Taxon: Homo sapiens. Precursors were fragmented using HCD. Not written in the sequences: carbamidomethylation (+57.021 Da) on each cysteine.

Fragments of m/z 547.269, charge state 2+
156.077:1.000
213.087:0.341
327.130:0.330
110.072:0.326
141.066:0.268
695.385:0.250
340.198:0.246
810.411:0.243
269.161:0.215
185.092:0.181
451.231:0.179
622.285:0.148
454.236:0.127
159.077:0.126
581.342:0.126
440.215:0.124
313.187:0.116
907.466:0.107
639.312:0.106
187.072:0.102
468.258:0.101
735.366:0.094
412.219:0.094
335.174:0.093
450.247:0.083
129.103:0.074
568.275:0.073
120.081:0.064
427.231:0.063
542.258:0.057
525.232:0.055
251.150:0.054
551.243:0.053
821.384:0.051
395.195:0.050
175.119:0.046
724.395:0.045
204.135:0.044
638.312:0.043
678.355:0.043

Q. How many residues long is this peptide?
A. A total of 10 residues.

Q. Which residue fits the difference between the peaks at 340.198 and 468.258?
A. The difference is 128.060, which corresponds to glutamine (Q), residue mass 128.059.

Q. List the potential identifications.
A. ADPDNLQALH - firm

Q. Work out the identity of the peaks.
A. 156.077 (y(1)), 269.161 (y(2)), 340.198 (y(3)), 468.258 (y(4)), 581.342 (y(5)), 695.385 (y(6)), 810.411 (y(7)), 907.466 (y(8)), 454.236 (y(8)++), 187.072 (b(2)), 251.150 (y(2)-H2O), 450.247 (y(4)-H2O), 451.231 (y(4)-NH3), 678.355 (y(6)-NH3), 159.077 (a(2)), 185.092 (int(DP-CO)), 213.087 (int(DP)), 313.187 (int(LQA)), 327.130 (int(PDN)), 427.231 (int(NLQA)), 440.215 (int(PDNL)), 568.275 (int(PDNLQ)), 639.312 (int(PDNLQA)), 110.072 (imm(H))

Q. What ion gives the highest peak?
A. Assignment for m/z 156.077: y(1), i.e. the last residue (H), charge 1+.

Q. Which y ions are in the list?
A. y1, y2, y3, y4, y5, y6, y7 and y8.